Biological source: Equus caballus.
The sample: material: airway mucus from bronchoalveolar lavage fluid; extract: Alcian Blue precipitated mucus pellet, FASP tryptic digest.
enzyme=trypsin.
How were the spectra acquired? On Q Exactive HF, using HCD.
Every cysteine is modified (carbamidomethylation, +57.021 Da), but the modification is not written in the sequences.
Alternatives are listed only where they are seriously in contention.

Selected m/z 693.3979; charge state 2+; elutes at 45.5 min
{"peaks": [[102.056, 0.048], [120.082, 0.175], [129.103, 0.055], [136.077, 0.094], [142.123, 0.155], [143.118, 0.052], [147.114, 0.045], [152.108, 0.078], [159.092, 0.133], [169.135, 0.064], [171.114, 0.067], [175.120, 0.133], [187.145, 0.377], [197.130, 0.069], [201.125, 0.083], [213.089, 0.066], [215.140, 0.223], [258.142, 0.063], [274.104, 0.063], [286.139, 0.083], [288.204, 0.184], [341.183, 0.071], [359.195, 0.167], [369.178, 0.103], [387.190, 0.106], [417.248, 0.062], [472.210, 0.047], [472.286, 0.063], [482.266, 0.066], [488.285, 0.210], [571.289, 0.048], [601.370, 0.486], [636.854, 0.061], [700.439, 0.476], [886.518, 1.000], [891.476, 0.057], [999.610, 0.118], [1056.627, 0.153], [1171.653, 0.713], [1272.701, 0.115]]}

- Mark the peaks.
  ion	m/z
y1	175.120
y2	288.204
y3	417.248
y4	488.285
y5	601.370
y6	700.439
y7	886.518
y8	999.610
y9	1056.627
y10	1171.653
y11	1272.701
y11^2	636.854
b2	215.140
b4	387.190
b2-18	197.130
b4-18	369.178
b5-18	482.266
a2	187.145
a4	359.195
internal GI-28	143.118
internal GI	171.114
internal TN[Deamidated]G	274.104
internal N[Deamidated]GI	286.139
E immonium	102.056
W immonium	159.092

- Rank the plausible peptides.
  LTN[Deamidated]GIWVLAELR
Estimated confidence: 99%

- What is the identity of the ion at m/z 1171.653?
  For m/z 1171.653, the assignment is y10: the last 10 residues (NGIWVLAELR), charge 1+.

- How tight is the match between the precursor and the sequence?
  theoretical_mz=693.3930; error=+7.1 ppm.